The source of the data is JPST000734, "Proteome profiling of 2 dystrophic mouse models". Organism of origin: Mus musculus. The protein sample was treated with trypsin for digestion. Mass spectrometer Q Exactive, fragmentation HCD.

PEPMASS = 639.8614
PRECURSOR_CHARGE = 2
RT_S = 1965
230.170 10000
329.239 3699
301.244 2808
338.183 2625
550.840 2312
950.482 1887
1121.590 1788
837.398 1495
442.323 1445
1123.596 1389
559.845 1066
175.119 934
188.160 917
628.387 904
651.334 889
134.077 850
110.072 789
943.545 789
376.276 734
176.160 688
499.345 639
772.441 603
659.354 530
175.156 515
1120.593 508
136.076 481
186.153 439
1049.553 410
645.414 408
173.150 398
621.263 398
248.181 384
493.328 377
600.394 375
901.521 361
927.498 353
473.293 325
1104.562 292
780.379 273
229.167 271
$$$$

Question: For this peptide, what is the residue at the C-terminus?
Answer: Cysteine (C).

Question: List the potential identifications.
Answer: [TMT6plex]-VLGEK[TMT6plex]DC[Carbamidomethyl]
Posterior probability: 0.99

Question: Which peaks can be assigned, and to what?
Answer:
230.170	cleaved tag
329.239	b1
301.244	a1
550.840	b6++
950.482	y6
837.398	y5
442.323	b2
628.387	b4
651.334	y3
499.345	b3
659.354	internal-GEK[TMT6plex]D
493.328	b5++
600.394	a4
780.379	y4

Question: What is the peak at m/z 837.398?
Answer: m/z 837.398 is due to y5, that is, the last 5 residues (GEKDC), charge 1+.

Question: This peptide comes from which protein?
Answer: Sorting nexin-12 (Snx12, O70493), residues 159 to 165.